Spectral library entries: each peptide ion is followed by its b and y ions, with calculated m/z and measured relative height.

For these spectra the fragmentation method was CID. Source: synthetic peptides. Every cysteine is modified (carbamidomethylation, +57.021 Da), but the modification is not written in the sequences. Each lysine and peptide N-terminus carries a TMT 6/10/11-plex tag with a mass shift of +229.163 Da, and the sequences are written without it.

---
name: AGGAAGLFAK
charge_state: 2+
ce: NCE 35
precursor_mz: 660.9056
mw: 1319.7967
mz: [301.207, 358.229, 376.276, 415.250, 447.313, 486.287, 557.324, 594.381, 614.346, 707.465, 727.430, 764.487, 835.524, 874.498, 906.561, 945.536, 963.582, 1020.604]
rel: [36, 21, 73, 33, 72, 67, 75, 98, 52, 28, 82, 100, 67, 68, 21, 53, 35, 75]
assignment: ["b1+", "b2+", "y1+", "b3+", "y2+", "b4+", "b5+", "y3+", "b6+", "y4+", "b7+", "y5+", "y6+", "b8+", "y7+", "b9+", "y8+", "y9+"]

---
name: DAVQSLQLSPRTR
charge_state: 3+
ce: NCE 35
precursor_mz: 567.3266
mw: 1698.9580
mz: [175.119, 216.638, 265.164, 276.167, 308.680, 345.197, 365.222, 416.234, 429.251, 432.268, 515.303, 529.320, 593.339, 616.353, 643.361, 678.391, 712.907, 729.437, 730.393, 763.430, 843.477, 857.495, 970.579, 971.536, 1057.611, 1084.620, 1171.652]
rel: [7, 1, 8, 7, 7, 18, 7, 25, 8, 1, 62, 37, 10, 28, 61, 80, 100, 26, 69, 38, 24, 11, 1, 21, 2, 3, 2]
assignment: ["y1+", "y3++", "y4++", "y2+", "y5++", "b1+", "y6++", "b2+", "y7++", "y3+", "b3+", "y4+", "y10++", "y5+", "b4+", "y12++", "b11++", "y6+", "b5+", "b12++", "b6+", "y7+", "y8+", "b7+", "y9+", "b8+", "b9+"]

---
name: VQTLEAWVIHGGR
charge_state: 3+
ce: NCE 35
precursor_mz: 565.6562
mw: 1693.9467
mz: [175.119, 213.614, 232.140, 270.156, 289.162, 319.690, 329.239, 412.730, 426.221, 448.248, 457.297, 512.770, 539.305, 558.345, 638.373, 671.429, 703.903, 732.414, 760.925, 800.472, 824.453, 871.509, 895.490, 1024.532, 1057.588, 1156.656, 1269.740]
rel: [2, 10, 2, 13, 29, 10, 2, 21, 65, 28, 5, 7, 100, 14, 57, 18, 29, 6, 3, 33, 23, 74, 10, 6, 15, 8, 7]
assignment: ["y1+", "y4++", "y2+", "y5++", "y3+", "y6++", "b1+", "y7++", "y4+", "y8++", "b2+", "y9++", "y5+", "b3+", "y6+", "b4+", "b10++", "b11++", "b12++", "b5+", "y7+", "b6+", "y8+", "y9+", "b7+", "b8+", "b9+"]

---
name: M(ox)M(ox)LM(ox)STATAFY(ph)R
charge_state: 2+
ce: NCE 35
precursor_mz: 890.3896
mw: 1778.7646
mz: [377.206, 418.149, 455.197, 524.241, 565.217, 636.254, 637.325, 702.290, 737.302, 784.360, 808.339, 871.393, 909.387, 972.440, 996.419, 1043.477, 1143.454, 1144.525, 1215.562, 1256.538, 1362.630, 1403.573, 1605.660]
rel: [26, 26, 1, 8, 31, 49, 28, 7, 51, 22, 100, 15, 25, 19, 58, 26, 26, 40, 24, 27, 24, 24, 16]
assignment: ["b1+", "y2+", "y7++", "b2+", "y3+", "y4+", "b3+", "y11++", "y5+", "b4+", "y6+", "b5+", "y7+", "b6+", "y8+", "b7+", "y9+", "b8+", "b9+", "y10+", "b10+", "y11+", "b11+"]

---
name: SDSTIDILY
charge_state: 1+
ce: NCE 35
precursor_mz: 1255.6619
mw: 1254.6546
mz: [432.229, 519.261, 620.309, 733.393, 848.420, 961.504, 1074.588]
rel: [8, 3, 7, 11, 100, 66, 81]
assignment: ["b2+", "b3+", "b4+", "b5+", "b6+", "b7+", "b8+"]

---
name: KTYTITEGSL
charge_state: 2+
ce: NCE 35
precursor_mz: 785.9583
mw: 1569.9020
mz: [506.246, 533.339, 583.863, 587.428, 619.330, 648.384, 676.895, 688.476, 720.377, 851.539, 952.587, 984.488, 1065.671, 1166.719, 1295.761, 1352.783]
rel: [3, 36, 27, 7, 5, 100, 52, 3, 54, 7, 10, 4, 18, 8, 2, 1]
assignment: ["y5+", "b5++", "b6++", "b1+", "y6+", "b7++", "b8++", "b2+", "y7+", "b3+", "b4+", "y9+", "b5+", "b6+", "b7+", "b8+"]

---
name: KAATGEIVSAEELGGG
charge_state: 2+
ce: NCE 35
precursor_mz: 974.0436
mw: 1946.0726
mz: [587.428, 614.887, 658.465, 693.922, 719.321, 729.502, 758.443, 818.389, 822.964, 830.550, 879.506, 887.571, 908.017, 936.528, 1016.614, 1129.698, 1228.767, 1315.799, 1386.836, 1515.878, 1644.921]
rel: [3, 15, 10, 6, 2, 2, 32, 1, 100, 2, 51, 1, 38, 18, 6, 8, 15, 3, 3, 2, 2]
assignment: ["b1+", "b8++", "b2+", "b10++", "y8+", "b3+", "b11++", "y9+", "b12++", "b4+", "b13++", "b5+", "b14++", "b15++", "b6+", "b7+", "b8+", "b9+", "b10+", "b11+", "b12+"]

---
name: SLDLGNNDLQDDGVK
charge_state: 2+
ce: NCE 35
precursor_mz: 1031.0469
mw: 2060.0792
mz: [317.202, 376.276, 430.286, 475.344, 532.366, 545.313, 647.393, 658.397, 715.419, 762.419, 829.462, 872.949, 890.478, 943.505, 1003.562, 1058.532, 1118.589, 1171.616, 1232.632, 1299.674, 1346.675, 1403.696, 1414.701, 1516.781, 1529.728, 1586.750, 1631.807, 1685.818, 1744.891]
rel: [4, 19, 7, 3, 100, 80, 44, 16, 8, 14, 12, 3, 8, 10, 49, 63, 9, 12, 8, 12, 7, 21, 43, 45, 73, 3, 7, 13, 3]
assignment: ["b1+", "y1+", "b2+", "y2+", "y3+", "b3+", "y4+", "b4+", "b5+", "y5+", "b6+", "y14++", "y6+", "b7+", "y7+", "b8+", "y8+", "b9+", "y9+", "b10+", "y10+", "y11+", "b11+", "y12+", "b12+", "b13+", "y13+", "b14+", "y14+"]

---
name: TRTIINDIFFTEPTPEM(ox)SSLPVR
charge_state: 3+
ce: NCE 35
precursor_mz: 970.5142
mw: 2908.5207
mz: [371.240, 467.737, 484.324, 516.263, 522.306, 566.787, 571.356, 578.848, 615.313, 652.382, 658.388, 701.451, 725.916, 730.359, 776.440, 803.893, 805.424, 814.535, 840.962, 877.427, 889.488, 928.578, 933.969, 934.466, 940.012, 1031.519, 1043.605, 1105.046, 1132.567, 1156.689, 1212.112, 1213.609, 1229.620, 1270.151, 1290.162, 1303.757, 1358.662, 1368.212, 1450.826, 1459.710, 1551.873, 1606.778, 1680.916, 1753.847, 1866.931, 1879.016]
rel: [6, 1, 3, 14, 14, 2, 3, 8, 18, 10, 2, 2, 22, 3, 9, 2, 5, 6, 100, 4, 11, 8, 5, 13, 23, 12, 4, 2, 2, 3, 3, 4, 46, 16, 1, 5, 6, 4, 2, 4, 2, 1, 14, 1, 1, 1]
assignment: ["y3+", "y8++", "y4+", "y9++", "b7++", "y10++", "y5+", "b8++", "y11++", "b9++", "y6+", "b4+", "b10++", "y13++", "b11++", "y14++", "y7+", "b5+", "b12++", "y15++", "b13++", "b6+", "y16++", "y8+", "b14++", "y9+", "b7+", "y19++", "y10+", "b8+", "y21++", "b19++", "y11+", "b20++", "y22++", "b9+", "y12+", "b22++", "b10+", "y13+", "b11+", "y14+", "b12+", "y15+", "y16+", "b14+"]

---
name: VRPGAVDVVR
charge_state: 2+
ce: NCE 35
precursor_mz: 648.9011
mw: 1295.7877
mz: [274.187, 329.239, 355.729, 373.256, 462.777, 484.785, 485.340, 488.283, 512.311, 561.845, 639.414, 715.410, 809.519, 812.462, 924.546, 1023.615, 1122.683]
rel: [2, 5, 1, 74, 33, 2, 13, 2, 14, 14, 7, 1, 3, 32, 100, 8, 24]
assignment: ["y2+", "b1+", "b5++", "y3+", "b7++", "y9++", "b2+", "y4+", "b8++", "b9++", "b4+", "y7+", "b6+", "y8+", "b7+", "b8+", "b9+"]